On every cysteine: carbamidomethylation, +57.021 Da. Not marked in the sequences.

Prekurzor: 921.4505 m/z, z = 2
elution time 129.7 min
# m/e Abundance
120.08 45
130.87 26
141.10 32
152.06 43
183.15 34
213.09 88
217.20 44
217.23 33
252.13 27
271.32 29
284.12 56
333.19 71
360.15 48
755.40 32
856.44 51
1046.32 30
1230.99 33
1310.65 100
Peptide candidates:
1) APDFTPLEDTPLPDSAR [probable]
Molecular formula: C81H124N20O29 | Mass error: +1.2 ppm | Backbone bonds with an ion: 5 of 16
Interpreted peaks:
1310.65: y12
213.09: int(PD)
333.19: y3
284.12: b3
856.44: y8
360.15: int(PDF)
120.08: imm F
141.10: a2
755.40: y7

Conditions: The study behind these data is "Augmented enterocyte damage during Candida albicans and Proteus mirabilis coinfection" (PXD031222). Species in the dataset: Candida albicans and Proteus mirabilis HI4320. Pellets were bead-beaten in SDS lysis buffer; supernatants were concentrated on C4 SPE. Proteins were reduced, alkylated, acetone-precipitated and digested with trypsin/LysC. Nano-LC on a 50 cm C18 column, positive ESI, Q Exactive HF data-dependent Top15 HCD, label-free. Sample details: strain: HI4320; medium: KBM cell culture medium; treatment: none (unconditioned medium); time: 5 h. Proteins were proteolysed with trypsin. Spectrometer: Q Exactive HF.